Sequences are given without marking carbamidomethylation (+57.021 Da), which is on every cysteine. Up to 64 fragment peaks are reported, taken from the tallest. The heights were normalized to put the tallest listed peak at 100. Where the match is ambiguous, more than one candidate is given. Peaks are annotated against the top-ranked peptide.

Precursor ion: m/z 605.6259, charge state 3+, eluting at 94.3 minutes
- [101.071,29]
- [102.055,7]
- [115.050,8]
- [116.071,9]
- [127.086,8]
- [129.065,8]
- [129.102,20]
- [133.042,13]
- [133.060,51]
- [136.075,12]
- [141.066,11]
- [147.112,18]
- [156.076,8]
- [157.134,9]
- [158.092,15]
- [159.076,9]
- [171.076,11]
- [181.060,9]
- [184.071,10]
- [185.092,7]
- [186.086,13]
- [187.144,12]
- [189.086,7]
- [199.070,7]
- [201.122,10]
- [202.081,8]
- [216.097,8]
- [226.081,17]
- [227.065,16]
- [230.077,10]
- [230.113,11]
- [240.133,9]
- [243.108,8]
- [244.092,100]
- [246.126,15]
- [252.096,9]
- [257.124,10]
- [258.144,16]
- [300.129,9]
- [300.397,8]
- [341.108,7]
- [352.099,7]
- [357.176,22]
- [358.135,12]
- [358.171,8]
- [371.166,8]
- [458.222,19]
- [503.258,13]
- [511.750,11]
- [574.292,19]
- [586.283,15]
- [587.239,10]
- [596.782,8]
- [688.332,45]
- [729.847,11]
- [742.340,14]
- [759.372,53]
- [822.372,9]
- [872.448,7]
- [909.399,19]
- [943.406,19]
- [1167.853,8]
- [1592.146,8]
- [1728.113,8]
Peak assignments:
mz,ion
147.112,y1+
503.258,y4+
574.292,y5+
688.332,y6+
759.372,y7+
872.448,y8+
729.847,y14++
244.092,b2+
357.176,b3+
458.222,b4+
586.283,b6+
943.406,b9+
129.102,y1-H2O+
258.144,y2-NH3+
742.340,y7-NH3+
226.081,b2-H2O+
227.065,b2-NH3+
216.097,a2+
129.065,GA internal
141.066,TG-H2O internal
158.092,AN-CO internal
159.076,TG internal
186.086,AN internal
202.081,ND-CO internal
230.077,ND internal
230.113,TGA internal
243.108,QN internal
257.124,GAQ internal
300.129,NAN internal
358.135,QND internal
358.171,TGAQ internal
371.166,GAQN internal
101.071,Imm-Q
Top candidate: DQITGAQNDLANANNQK
Confidence: high, 99%
Modifications: none
Calculated mass: 1813.8555 Da
Mass error: +0.2 ppm
Matched intensity: 64%
Backbone bonds with an ion: 10 of 16
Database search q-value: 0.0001

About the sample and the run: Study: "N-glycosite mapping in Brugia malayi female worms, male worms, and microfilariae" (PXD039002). Material from Brugia malayi was analysed. Sample conditions: material: whole worms; time: adult male; treatment: PNGase F deglycosylation in 18O water; extract: total tryptic peptides (no enrichment). Digestion enzyme: trypsin. Analysis was carried out on Q Exactive.